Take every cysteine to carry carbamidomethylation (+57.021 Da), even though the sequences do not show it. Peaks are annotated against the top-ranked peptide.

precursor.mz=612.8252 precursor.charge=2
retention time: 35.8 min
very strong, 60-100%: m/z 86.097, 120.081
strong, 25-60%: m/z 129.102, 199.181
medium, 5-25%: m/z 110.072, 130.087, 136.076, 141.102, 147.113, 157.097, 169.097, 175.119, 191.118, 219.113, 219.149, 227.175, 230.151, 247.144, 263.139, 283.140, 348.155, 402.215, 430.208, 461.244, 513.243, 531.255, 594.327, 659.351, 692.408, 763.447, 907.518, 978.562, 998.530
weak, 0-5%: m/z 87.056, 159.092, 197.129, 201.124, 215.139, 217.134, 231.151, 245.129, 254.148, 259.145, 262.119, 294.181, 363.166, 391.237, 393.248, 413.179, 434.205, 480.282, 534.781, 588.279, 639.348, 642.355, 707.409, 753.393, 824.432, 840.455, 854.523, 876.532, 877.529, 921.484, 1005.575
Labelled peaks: 87.056 immonium N, 120.081 immonium F, 129.102 a2, 157.097 b2, 245.129 y2-H2O, 263.139 y2, 283.140 internal-PAN, 363.166 internal-NFT, 391.237 y3, 430.208 internal-FPAN, 434.205 internal-ANFT, 461.244 y8^2+, 531.255 internal-PANFT, 534.781 y9^2+, 639.348 y5, 659.351 internal-PANFTK, 753.393 y6, 824.432 y7, 921.484 y8
ID: GVFPANFTKPF 0.99
Modified residues: none
Precursor error: +1.6 ppm
Bond coverage: 7 of 10
Source protein: SH3 domain-containing GRB2-like protein (M513_07061, A0A085N8Q6)
Measured neutral mass: 1223.636 Da
Apparently also in the isolation window: VFASLINGYLK (2+), giving 147.113 y1, 247.144 b2, 480.282 y4, 594.327 y5, 707.409 y6, 978.562 y9

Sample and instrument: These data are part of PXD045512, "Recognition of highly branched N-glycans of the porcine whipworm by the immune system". This one is from Trichuris suis. The peptides come from proteins digested with trypsin. MS/MS acquired on Q Exactive.